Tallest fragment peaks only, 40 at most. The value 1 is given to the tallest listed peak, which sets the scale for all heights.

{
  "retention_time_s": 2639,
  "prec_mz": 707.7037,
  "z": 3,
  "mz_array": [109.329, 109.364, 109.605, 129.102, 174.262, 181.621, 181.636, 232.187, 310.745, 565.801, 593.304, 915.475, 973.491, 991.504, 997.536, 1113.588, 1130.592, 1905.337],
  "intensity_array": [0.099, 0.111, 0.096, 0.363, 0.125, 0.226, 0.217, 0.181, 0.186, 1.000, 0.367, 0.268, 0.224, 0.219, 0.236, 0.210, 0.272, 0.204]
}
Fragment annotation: 565.801: y11++, 593.304: y5, 915.475: y17++, 973.491: b8-H2O, 991.504: b8, 1130.592: y11
ID: KYIDDLKDPGPTGKPYSAR (confidence 60%)

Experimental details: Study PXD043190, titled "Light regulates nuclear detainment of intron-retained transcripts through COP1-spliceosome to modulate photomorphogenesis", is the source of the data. The biological material was derived from Arabidopsis thaliana. Protease for the digest: trypsin. The measurements used Orbitrap Fusion as the mass spectrometer and HCD for fragmentation.